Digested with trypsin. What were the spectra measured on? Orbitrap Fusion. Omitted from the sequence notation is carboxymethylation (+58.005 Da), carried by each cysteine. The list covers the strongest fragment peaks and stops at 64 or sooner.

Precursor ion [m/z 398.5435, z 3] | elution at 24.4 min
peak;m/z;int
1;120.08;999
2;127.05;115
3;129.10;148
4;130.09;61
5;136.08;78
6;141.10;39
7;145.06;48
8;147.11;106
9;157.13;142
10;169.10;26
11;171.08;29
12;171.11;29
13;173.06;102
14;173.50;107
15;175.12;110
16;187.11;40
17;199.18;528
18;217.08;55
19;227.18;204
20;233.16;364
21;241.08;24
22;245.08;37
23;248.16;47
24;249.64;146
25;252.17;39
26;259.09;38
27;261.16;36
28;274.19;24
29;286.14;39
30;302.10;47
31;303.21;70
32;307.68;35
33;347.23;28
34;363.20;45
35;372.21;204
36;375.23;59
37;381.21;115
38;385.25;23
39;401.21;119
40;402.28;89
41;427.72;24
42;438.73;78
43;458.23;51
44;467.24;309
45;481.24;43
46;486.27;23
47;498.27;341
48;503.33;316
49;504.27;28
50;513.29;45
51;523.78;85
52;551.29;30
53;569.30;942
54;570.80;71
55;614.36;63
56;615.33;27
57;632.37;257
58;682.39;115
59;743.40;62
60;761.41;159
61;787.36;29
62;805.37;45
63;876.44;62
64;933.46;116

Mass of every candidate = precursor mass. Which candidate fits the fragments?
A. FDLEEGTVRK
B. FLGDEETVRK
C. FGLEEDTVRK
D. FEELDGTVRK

The answer is FLGDEETVRK, option B. Matched fragment ions of the b and y series: 6 for A, 14 for B, 8 for C and 6 for D.

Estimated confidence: very strong
Peak identities: F immonium = 120.08, y1-H2O = 129.10, y1-NH3 = 130.09, internal GD-CO = 145.06, y1 = 147.11, internal LG = 171.11, internal GD = 173.06, internal DE-CO = 217.08, a2 = 233.16, internal EE-H2O = 241.08, internal DE = 245.08, y4++ = 252.17, internal EE = 259.09, b2 = 261.16, internal LGD = 286.14, internal GDE = 302.10, y2 = 303.21, y5-H2O++ = 307.68, y6-H2O++ = 372.21, y6++ = 381.21, y3-NH3 = 385.25, y3 = 402.28, y7++ = 438.73, y8-H2O++ = 458.23, y8++ = 467.24, internal ETVR = 486.27, y4 = 503.33, y9++ = 523.78, y5-H2O = 614.36, y5 = 632.37, y6-H2O = 743.40, y6 = 761.41, y7 = 876.44, y8 = 933.46
Probably mixed in: IIAPPER [z=2] - y1 = 175.12, b2 = 227.18, y3 = 401.21, y4 = 498.27, y5 = 569.30, y6 = 682.39